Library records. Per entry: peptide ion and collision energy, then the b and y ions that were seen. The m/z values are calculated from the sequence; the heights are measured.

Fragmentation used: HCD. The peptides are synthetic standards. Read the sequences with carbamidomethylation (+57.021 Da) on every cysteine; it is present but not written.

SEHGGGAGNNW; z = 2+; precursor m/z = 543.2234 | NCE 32
  205.097 ... 712 = y1
  217.082 ... 95 = b2
  319.140 ... 215 = y2
  354.141 ... 624 = b3
  411.162 ... 315 = b4
  468.184 ... 290 = b5
  525.205 ... 492 = b6
  596.242 ... 999 = b7
  653.264 ... 659 = b8
  767.307 ... 809 = b9
  881.350 ... 661 = b10

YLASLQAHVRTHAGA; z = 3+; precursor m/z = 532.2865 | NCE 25
  147.076 ... 3 = y2
  218.114 ... 3 = y3
  277.155 ... 139 = b2
  348.192 ... 19 = b3
  355.172 ... 4 = y4
  424.728 ... 5 = y8²⁺
  435.224 ... 6 = b4
  456.220 ... 4 = y5
  460.246 ... 12 = y9²⁺
  524.276 ... 25 = y10²⁺
  580.818 ... 52 = y11²⁺
  612.321 ... 17 = y6
  624.334 ... 162 = y12²⁺
  659.852 ... 999 = y13²⁺
  689.373 ... 3 = b12²⁺
  711.390 ... 13 = y7
  716.394 ... 133 = y14²⁺
  724.891 ... 5 = b13²⁺
  848.449 ... 16 = y8
  884.462 ... 2 = b8
  919.486 ... 11 = y9
  1047.544 ... 3 = y10

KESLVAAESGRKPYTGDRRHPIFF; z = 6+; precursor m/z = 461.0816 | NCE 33
  166.086 ... 175 = y1
  173.092 ... 128 = b3²⁺
  258.145 ... 378 = b2
  279.168 ... 7 = b5²⁺
  313.155 ... 85 = y2
  345.177 ... 198 = b3
  458.261 ... 729 = b4
  486.780 ... 338 = y7²⁺
  502.593 ... 24 = y12³⁺
  523.292 ... 38 = y4
  544.293 ... 17 = y8²⁺
  545.291 ... 14 = y13³⁺
  557.329 ... 69 = b5
  572.804 ... 18 = y9²⁺
  597.325 ... 21 = y14³⁺
  616.332 ... 99 = y15³⁺
  623.328 ... 65 = y10²⁺
  645.343 ... 636 = y16³⁺
  660.350 ... 18 = y5
  688.357 ... 999 = y17³⁺
  701.375 ... 11 = b19³⁺
  704.860 ... 37 = y11²⁺
  712.036 ... 699 = y18³⁺
  735.715 ... 180 = y19³⁺
  753.386 ... 78 = y12²⁺
  817.434 ... 29 = y13²⁺

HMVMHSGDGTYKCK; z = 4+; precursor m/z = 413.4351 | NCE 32
  147.113 ... 200 = y1
  269.107 ... 762 = b2
  299.655 ... 120 = y4²⁺
  307.143 ... 999 = y2
  318.641 ... 205 = b5²⁺
  362.157 ... 107 = b6²⁺
  368.175 ... 794 = b3
  378.689 ... 174 = y6²⁺
  384.842 ... 35 = y10³⁺
  390.668 ... 52 = b7²⁺
  435.238 ... 409 = y3
  448.181 ... 323 = b8²⁺
  464.713 ... 108 = y8²⁺
  476.692 ... 414 = b9²⁺
  499.216 ... 641 = b4
  505.225 ... 99 = y13³⁺
  508.229 ... 190 = y9²⁺
  527.216 ... 74 = b10²⁺
  576.759 ... 143 = y10²⁺
  598.302 ... 287 = y4
  636.274 ... 83 = b5
  756.371 ... 150 = y6
  871.398 ... 48 = y7
  928.419 ... 55 = y8
  1015.451 ... 40 = y9

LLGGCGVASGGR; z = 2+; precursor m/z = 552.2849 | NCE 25
  175.119 ... 10 = y1
  227.175 ... 344 = b2
  232.140 ... 10 = y2
  284.197 ... 56 = b3
  289.162 ... 45 = y3
  341.218 ... 29 = b4
  376.194 ... 95 = y4
  382.179 ... 40 = y8²⁺
  410.690 ... 14 = y9²⁺
  439.201 ... 124 = y10²⁺
  447.231 ... 266 = y5
  495.743 ... 297 = y11²⁺
  501.249 ... 39 = b5
  546.299 ... 52 = y6
  558.270 ... 13 = b6
  603.321 ... 218 = y7
  657.339 ... 43 = b7
  728.376 ... 17 = b8
  763.352 ... 92 = y8
  815.408 ... 8 = b9
  820.373 ... 100 = y9
  877.394 ... 999 = y10
  990.479 ... 40 = y11

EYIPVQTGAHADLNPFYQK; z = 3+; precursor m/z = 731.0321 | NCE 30
  147.113 ... 155 = y1
  275.171 ... 123 = y2
  293.113 ... 778 = b2
  438.235 ... 102 = y3
  616.807 ... 43 = y10²⁺
  680.836 ... 51 = y12²⁺
  682.356 ... 230 = y5
  795.389 ... 148 = y14²⁺
  796.399 ... 111 = y6
  844.923 ... 114 = y15²⁺
  877.431 ... 62 = b16²⁺
  893.450 ... 999 = y16²⁺
  909.483 ... 68 = y7
  949.992 ... 68 = y17²⁺
  1024.510 ... 74 = y8
  1095.547 ... 93 = y9
  1096.542 ... 45 = b10
  1232.606 ... 81 = y10
  1360.664 ... 39 = y12
  1461.712 ... 42 = y13

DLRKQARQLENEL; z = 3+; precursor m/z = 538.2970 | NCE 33
  132.102 ... 579 = y1
  229.118 ... 59 = b2
  261.145 ... 27 = y2
  321.190 ... 13 = b5²⁺
  356.709 ... 6 = b6²⁺
  375.187 ... 8 = y3
  385.219 ... 28 = b3
  434.759 ... 50 = b7²⁺
  498.789 ... 87 = b8²⁺
  513.314 ... 14 = b4
  555.331 ... 161 = b9²⁺
  619.852 ... 683 = b10²⁺
  641.373 ... 22 = b5
  676.873 ... 999 = b11²⁺
  741.395 ... 745 = b12²⁺

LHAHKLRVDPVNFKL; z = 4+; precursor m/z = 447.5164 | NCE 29
  132.102 ... 145 = y1
  204.136 ... 5 = y3²⁺
  230.127 ... 27 = b4²⁺
  251.150 ... 244 = b2
  260.197 ... 218 = y2
  261.158 ... 8 = y4²⁺
  294.174 ... 49 = b5²⁺
  322.187 ... 98 = b3
  357.545 ... 999 = b9³⁺
  359.218 ... 11 = y6²⁺
  389.896 ... 293 = b10³⁺
  407.265 ... 88 = y3
  422.919 ... 25 = b11³⁺
  428.767 ... 18 = b7²⁺
  460.933 ... 25 = b12³⁺
  478.301 ... 10 = b8²⁺
  489.293 ... 15 = y12³⁺
  512.972 ... 40 = y13³⁺
  521.308 ... 398 = y4
  535.815 ... 472 = b9²⁺
  544.317 ... 10 = y9²⁺
  552.655 ... 12 = b14³⁺
  558.658 ... 147 = y14³⁺
  584.341 ... 417 = b10²⁺
  587.341 ... 33 = b5
  600.859 ... 29 = y10²⁺
  620.377 ... 51 = y5
  633.875 ... 122 = b11²⁺
  664.906 ... 11 = y11²⁺
  690.897 ... 157 = b12²⁺
  717.429 ... 145 = y6
  733.436 ... 17 = y12²⁺
  764.431 ... 25 = b13²⁺
  1070.622 ... 17 = b9